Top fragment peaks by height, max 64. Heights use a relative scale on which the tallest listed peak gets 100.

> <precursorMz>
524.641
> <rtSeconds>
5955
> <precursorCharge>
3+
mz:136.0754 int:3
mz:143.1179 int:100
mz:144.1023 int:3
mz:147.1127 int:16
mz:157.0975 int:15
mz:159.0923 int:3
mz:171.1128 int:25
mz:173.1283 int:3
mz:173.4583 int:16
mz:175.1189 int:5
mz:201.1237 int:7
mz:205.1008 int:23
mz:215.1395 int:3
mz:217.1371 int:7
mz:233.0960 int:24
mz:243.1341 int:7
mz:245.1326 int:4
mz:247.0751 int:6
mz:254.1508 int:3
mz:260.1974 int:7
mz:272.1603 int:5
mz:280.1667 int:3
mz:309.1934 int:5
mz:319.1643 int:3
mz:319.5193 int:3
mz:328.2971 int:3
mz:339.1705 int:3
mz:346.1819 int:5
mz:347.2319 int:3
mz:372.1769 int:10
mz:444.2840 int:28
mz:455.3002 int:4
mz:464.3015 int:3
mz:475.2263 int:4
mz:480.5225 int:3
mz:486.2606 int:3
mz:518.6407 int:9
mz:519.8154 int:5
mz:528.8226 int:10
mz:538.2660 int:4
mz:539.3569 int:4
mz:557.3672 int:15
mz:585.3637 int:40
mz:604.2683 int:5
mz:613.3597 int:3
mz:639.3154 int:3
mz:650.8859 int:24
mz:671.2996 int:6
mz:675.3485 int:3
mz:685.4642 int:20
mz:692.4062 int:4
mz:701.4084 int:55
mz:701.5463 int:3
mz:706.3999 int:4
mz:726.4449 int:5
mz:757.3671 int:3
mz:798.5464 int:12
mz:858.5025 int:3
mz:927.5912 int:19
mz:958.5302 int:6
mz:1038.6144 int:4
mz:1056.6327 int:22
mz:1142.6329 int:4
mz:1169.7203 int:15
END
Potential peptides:
1. GITMLEEIKLPSIK (confidence 99%)
Mods: none | Monoisotopic mass: 1570.9004 Da | Backbone bonds with an ion: 12 of 13 | From protein: Platelet-derived growth factor receptor alpha (Pdgfra, P26618) | Location: 257-270 | Organism: Mus musculus | Measured neutral mass: 1570.901 Da
Fragment assignments:
- 143.12: a2
- 147.11: y1
- 171.11: b2
- 173.13: int SI-CO
- 201.12: int SI
- 205.10: int TM-CO
- 215.14: int IT
- 217.14: int ML-CO
- 233.10: int TM
- 243.13: int LE
- 245.13: int ML
- 254.15: b3-H2O
- 260.20: y2
- 272.16: b3
- 346.18: int ITM
- 347.23: y3
- 372.18: int LEE
- 444.28: y4
- 455.30: y8-H2O 2+
- 464.30: y8 2+
- 475.23: int TMLE
- 518.64: p-H2O 3+
- 519.82: y9-H2O 2+
- 528.82: y9 2+
- 539.36: y5-H2O
- 557.37: y5
- 585.36: y10 2+
- 613.36: b11 2+
- 650.89: y11 2+
- 685.46: y6
- 692.41: y12-H2O 2+
- 701.41: y12 2+
- 798.55: y7
- 927.59: y8
- 1038.61: y9-H2O
- 1056.63: y9
- 1169.72: y10

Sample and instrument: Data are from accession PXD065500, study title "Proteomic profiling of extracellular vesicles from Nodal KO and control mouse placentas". Biological source: Mus musculus. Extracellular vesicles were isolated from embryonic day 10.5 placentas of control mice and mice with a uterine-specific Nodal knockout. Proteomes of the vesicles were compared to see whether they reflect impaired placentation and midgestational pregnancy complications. Conditions of this sample: material: placental extracellular vesicles; time: embryonic day 10.5; extract: size exclusion chromatography EVs, gel band. Protein cleavage by trypsin. Spectrometer: Orbitrap Fusion.